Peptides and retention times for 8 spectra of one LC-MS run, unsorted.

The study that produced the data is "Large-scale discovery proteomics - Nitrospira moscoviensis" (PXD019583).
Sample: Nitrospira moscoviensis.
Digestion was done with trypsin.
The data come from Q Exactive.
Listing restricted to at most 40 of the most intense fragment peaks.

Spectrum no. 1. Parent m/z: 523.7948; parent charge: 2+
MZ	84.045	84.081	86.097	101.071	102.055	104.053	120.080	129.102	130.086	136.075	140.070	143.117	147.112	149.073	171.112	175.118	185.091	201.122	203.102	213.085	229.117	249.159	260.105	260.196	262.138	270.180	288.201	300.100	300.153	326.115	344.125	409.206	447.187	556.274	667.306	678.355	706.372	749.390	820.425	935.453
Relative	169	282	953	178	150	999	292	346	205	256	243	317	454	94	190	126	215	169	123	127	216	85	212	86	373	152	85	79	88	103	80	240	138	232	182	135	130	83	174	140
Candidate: GLVAPAYDLK
How sure: 99%
Could also be: n/a
Annotated peaks: 147.112 y1, 260.196 y2, 706.372 y6, 171.112 b2, 270.180 b3, 129.102 y1-H2O, 130.086 y1-NH3, 143.117 a2, 447.187 internal PAYD, 84.081 imm. K-NH3, 86.097 imm. L/I, 136.075 imm. Y
Looks chimeric with: IDAAFNELR, 2+, precursor 524.77. Ions: 175.118 y1, 229.117 b2, 288.201 y2, 300.153 b3, 678.355 y5, 749.390 y6, 820.425 y7, 935.453 y8
Retention time: 47.7 min

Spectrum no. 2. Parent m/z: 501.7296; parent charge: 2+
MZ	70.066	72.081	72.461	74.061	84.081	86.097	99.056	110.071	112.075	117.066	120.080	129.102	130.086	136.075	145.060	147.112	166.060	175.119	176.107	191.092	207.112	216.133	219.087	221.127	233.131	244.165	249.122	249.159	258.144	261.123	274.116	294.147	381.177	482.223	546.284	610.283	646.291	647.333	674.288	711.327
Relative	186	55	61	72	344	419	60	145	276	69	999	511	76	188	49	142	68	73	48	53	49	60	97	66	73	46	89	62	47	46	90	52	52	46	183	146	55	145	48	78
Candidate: GSFTGATSM(ox)K
How sure: 99%
Could also be: n/a
Annotated peaks: 147.112 y1, 294.147 y2, 381.177 y3, 482.223 y4, 610.283 y6, 711.327 y7, 145.060 b2, 129.102 y1-H2O, 130.086 y1-NH3, 546.284 y6-CH4SO, 647.333 y7-CH4SO, 274.116 b3-H2O, 117.066 a2, 74.061 imm. T, 84.081 imm. K-NH3, 120.080 imm. F
Retention time: 10.5 min

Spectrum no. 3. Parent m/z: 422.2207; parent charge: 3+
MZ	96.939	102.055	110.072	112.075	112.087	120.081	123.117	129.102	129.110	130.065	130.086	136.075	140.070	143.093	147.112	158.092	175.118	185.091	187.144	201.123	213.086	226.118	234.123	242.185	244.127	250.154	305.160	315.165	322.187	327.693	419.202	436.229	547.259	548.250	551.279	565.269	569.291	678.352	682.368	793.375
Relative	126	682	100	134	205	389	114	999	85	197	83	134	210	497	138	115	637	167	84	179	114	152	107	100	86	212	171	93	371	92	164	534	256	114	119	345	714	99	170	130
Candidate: ETLKDIENFR
How sure: 99%
Could also be: n/a
Annotated peaks: 175.118 y1, 322.187 y2, 436.229 y3, 565.269 y4, 678.352 y5, 793.375 y6, 158.092 y1-NH3, 305.160 y2-NH3, 419.202 y3-NH3, 547.259 y4-H2O, 548.250 y4-NH3, 213.086 b2-H2O, 569.291 b5-H2O, 682.368 b6-H2O, 102.055 a1, 242.185 internal LK, 244.127 internal KD, 112.087 imm. R-NH3, 120.081 imm. F
Retention time: 52.1 min

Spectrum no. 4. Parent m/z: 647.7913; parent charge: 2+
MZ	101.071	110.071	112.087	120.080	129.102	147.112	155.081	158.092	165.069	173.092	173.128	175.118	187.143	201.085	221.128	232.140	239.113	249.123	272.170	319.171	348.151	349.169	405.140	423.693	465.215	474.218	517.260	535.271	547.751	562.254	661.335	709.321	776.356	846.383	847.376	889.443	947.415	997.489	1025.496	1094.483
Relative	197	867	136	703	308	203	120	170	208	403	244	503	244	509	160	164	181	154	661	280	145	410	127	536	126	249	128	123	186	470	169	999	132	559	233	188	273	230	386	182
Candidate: AEFTHFNESGR
How sure: 99%
Could also be: n/a
Annotated peaks: 175.118 y1, 232.140 y2, 319.171 y3, 562.254 y5, 709.321 y6, 846.383 y7, 423.693 y7^2, 947.415 y8, 474.218 y8^2, 1094.483 y9, 547.751 y9^2, 201.085 b2, 348.151 b3, 847.376 b7, 158.092 y1-NH3, 465.215 y8-H2O^2, 173.092 a2, 221.128 internal FT-CO, 239.113 internal TH, 249.123 internal FT, 110.071 imm. H, 112.087 imm. R-NH3, 120.080 imm. F
Retention time: 27.1 min

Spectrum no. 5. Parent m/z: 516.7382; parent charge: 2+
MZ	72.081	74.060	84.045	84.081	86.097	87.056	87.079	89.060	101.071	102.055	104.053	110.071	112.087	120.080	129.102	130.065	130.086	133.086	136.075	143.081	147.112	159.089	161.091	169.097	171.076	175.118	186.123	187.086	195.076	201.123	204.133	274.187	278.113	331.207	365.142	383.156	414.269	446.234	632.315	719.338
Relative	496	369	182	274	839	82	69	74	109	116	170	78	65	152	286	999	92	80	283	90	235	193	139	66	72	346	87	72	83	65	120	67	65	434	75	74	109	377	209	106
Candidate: (pyro)-QTTSWDGVR
How sure: 99%
Could also be: n/a
Annotated peaks: 175.118 y1, 274.187 y2, 331.207 y3, 446.234 y4, 632.315 y5, 719.338 y6, 195.076 b2-H2O, 383.156 b4-H2O, 84.045 a1, 72.081 imm. V, 74.060 imm. T, 101.071 imm. Q, 112.087 imm. R-NH3, 159.089 imm. W
Retention time: 48.4 min

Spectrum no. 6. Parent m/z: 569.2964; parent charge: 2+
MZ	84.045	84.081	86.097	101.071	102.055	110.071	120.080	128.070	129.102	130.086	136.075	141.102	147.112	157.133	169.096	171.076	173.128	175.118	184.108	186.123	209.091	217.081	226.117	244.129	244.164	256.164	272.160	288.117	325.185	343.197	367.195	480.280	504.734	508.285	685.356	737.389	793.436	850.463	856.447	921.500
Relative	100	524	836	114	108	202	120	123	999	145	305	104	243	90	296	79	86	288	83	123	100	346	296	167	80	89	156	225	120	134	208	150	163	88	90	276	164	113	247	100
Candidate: TDALTQAYVR
How sure: 99%
Could also be: n/a
Annotated peaks: 175.118 y1, 508.285 y4, 737.389 y6, 850.463 y7, 921.500 y8, 217.081 b2, 288.117 b3, 84.045 imm. Q-NH3, 86.097 imm. L/I, 101.071 imm. Q, 136.075 imm. Y
Looks chimeric with: DKVVVDIGYK, 2+, precursor 568.32. Ions: 147.112 y1, 244.129 b2, 343.197 b3, 367.195 y3, 480.280 y4, 793.436 y7
Retention time: 38.1 min

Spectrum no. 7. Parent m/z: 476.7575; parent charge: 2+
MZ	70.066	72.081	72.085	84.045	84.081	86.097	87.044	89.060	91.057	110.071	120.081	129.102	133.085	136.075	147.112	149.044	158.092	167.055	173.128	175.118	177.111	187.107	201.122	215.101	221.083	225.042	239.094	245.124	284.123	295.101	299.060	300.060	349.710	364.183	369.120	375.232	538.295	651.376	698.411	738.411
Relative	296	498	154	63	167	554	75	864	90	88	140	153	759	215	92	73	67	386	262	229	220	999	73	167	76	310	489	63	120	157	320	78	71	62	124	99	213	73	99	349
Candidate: DVSLYLSR
How sure: 99%
Could also be: n/a
Annotated peaks: 175.118 y1, 375.232 y3, 538.295 y4, 651.376 y5, 738.411 y6, 215.101 b2, 158.092 y1-NH3, 245.124 y2-NH3, 284.123 b3-H2O, 187.107 a2, 364.183 internal SLY, 72.081 imm. V, 86.097 imm. L/I, 136.075 imm. Y
Retention time: 49.7 min

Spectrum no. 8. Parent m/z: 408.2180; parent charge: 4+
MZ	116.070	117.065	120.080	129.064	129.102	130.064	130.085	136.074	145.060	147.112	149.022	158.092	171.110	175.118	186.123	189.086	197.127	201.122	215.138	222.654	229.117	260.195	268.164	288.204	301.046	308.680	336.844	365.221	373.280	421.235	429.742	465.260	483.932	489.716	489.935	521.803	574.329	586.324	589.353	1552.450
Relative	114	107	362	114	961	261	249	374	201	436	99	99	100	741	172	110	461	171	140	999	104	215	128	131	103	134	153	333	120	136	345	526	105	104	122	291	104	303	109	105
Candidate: GSEGKELAEIGDLRR
How sure: 99%
Could also be: n/a
Annotated peaks: 175.118 y1, 222.654 y3^2, 308.680 y5^2, 365.221 y6^2, 429.742 y7^2, 465.260 y8^2, 521.803 y9^2, 586.324 y10^2, 145.060 b2, 158.092 y1-NH3, 117.065 a2, 186.123 internal GK, 201.122 internal DL-CO, 229.117 internal DL
Retention time: 41.1 min